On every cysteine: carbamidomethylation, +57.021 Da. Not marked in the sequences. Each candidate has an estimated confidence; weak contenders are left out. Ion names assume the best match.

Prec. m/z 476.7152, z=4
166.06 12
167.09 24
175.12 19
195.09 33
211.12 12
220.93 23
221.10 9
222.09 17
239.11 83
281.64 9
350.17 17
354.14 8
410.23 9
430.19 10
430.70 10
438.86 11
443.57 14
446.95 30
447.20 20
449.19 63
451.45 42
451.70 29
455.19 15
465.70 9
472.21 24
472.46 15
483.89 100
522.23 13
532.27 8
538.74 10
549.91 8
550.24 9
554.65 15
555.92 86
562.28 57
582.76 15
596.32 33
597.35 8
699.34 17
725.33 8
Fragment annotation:
| m/z | ion |
|---|---|
| 175.12 | y1 +R |
| 449.19 | y3 +CN |
| 562.28 | y4 +L |
| 281.64 | y4++ |
| 699.34 | y5 +H |
| 350.17 | y5++ |
| 430.19 | y6++ +C |
| 582.76 | y9++ +PHA |
| 725.33 | y11++ +ER |
| 483.89 | y11+++ |
| 522.23 | y12+++ +D |
| 555.92 | y13+++ +T |
| 451.45 | y14++++ +H |
| 239.11 | b2 +TH |
| 455.19 | b4 +TD |
| 221.10 | b2-H2O |
| 211.12 | a2 |
| 472.21 | parent-H2O++++ |
| 472.46 | parent-NH3++++ |
| 354.14 | internal HTD |
| 451.70 | y14++++ 13C |
Proposed peptides:
1. THTDERPHACHLCNR	high
Mods: only the fixed ones
Mass error: -0.5 ppm
Matched intensity: 68%
Observed mass: 1902.832 Da

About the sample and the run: Sample source (organism): Mus musculus. Experimental condition: strain: E14TG2a embryonic stem cells; material: nuclear extract; genotype: 3xHA-E2F6 expressing; treatment: anti-HA immunoprecipitation. Tandem mass spectra were obtained on Q Exactive Plus.